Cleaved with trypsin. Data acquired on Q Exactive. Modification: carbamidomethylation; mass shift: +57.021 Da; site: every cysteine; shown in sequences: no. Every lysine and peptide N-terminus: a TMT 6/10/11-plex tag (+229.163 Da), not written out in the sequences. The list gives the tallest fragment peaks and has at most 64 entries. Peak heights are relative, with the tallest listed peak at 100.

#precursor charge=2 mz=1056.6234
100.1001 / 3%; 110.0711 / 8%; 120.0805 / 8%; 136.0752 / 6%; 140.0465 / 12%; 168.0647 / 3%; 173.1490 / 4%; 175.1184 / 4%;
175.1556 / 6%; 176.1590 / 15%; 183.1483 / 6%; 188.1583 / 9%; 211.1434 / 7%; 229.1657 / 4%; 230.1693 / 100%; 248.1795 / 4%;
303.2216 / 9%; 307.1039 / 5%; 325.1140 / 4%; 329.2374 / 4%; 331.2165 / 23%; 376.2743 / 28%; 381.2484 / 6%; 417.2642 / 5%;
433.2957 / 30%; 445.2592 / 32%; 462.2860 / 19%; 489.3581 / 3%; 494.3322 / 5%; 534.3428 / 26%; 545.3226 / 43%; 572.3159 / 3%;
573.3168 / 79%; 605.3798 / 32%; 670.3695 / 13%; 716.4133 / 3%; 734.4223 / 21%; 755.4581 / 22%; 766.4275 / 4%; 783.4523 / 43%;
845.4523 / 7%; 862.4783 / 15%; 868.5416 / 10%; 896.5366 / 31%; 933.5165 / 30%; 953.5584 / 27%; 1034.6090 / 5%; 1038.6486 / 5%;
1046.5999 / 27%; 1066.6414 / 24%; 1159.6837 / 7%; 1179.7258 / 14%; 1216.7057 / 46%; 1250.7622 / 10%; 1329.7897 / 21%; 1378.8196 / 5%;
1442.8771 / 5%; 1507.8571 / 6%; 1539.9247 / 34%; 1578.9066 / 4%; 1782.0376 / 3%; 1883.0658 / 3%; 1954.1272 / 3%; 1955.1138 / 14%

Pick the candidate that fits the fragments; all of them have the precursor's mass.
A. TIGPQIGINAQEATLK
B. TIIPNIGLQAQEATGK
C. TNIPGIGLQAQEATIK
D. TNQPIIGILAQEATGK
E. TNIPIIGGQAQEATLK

Answer: D
Compare the matched b and y ions: 6 for A, 14 for B, 5 for C, 27 for D and 5 for E.

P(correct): 99%
Explained peaks:
- y(1) +K, 376.2743
- y(2) +G, 433.2957
- y(3) +T, 534.3428
- y(4) +A, 605.3798
- y(5) +E, 734.4223
- y(6) +Q, 862.4783
- y(7) +A, 933.5165
- y(8) +L, 1046.5999
- y(9) +I, 1159.6837
- y(10) +G, 1216.7057
- y(11) +I, 1329.7897
- y(12) +I, 1442.8771
- y(13) +P, 1539.9247
- y(15) +NQ, 1782.0376
- b(1) +T, 331.2165
- b(2) +N, 445.2592
- b(3) +Q, 573.3168
- b(4) +P, 670.3695
- b(5) +I, 783.4523
- b(6) +I, 896.5366
- b(7) +G, 953.5584
- b(8) +I, 1066.6414
- b(9) +L, 1179.7258
- b(10) +A, 1250.7622
- b(11) +Q, 1378.8196
- b(12) +E, 1507.8571
- b(13) +A, 1578.9066
- y(5)-H2O, 716.4133
- y(6)-NH3, 845.4523
- b(5)-NH3, 766.4275
- a(1), 303.2216
- a(2), 417.2642
- a(3), 545.3226
- a(5), 755.4581
- a(6), 868.5416
- a(8), 1038.6486
- internal-PI-CO, 183.1483
- internal-PI, 211.1434
- internal-PIIG, 381.2484
- internal-PIIGI, 494.3322
- tag ion, 230.1693